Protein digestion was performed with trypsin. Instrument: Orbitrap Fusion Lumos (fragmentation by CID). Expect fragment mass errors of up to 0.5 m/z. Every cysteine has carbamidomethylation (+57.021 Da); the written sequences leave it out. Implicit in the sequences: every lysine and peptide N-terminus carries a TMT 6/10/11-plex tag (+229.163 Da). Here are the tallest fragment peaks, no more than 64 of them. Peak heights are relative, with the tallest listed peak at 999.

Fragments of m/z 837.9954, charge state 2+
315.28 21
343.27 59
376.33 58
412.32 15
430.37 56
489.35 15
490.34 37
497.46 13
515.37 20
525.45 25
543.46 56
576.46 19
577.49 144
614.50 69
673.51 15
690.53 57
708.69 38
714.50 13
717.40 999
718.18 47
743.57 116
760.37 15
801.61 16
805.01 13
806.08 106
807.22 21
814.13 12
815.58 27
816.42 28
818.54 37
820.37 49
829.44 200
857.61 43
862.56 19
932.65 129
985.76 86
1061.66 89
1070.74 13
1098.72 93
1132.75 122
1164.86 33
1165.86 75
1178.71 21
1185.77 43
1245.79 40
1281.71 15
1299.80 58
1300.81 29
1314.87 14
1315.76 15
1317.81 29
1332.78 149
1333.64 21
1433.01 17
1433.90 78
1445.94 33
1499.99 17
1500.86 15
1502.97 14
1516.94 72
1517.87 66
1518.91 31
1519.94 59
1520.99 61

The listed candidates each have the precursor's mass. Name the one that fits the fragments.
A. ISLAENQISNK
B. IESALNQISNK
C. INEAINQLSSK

A

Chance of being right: 99%
What each peak is: 315.28 a1+, 343.27 b1+, 376.33 y1+, 412.32 b2-H2O+, 430.37 b2+, 490.34 y2+, 515.37 a3+, 525.45 b3-H2O+, 543.46 b3+, 577.49 y3+, 614.50 b4+, 690.53 y4+, 743.57 b5+, 818.54 y5+, 857.61 b6+, 932.65 y6+, 985.76 b7+, 1061.66 y7+, 1098.72 b8+, 1132.75 y8+, 1185.77 b9+, 1245.79 y9+, 1299.80 b10+, 1300.81 b10+ M+1, 1332.78 y10+, 1333.64 y10+ M+1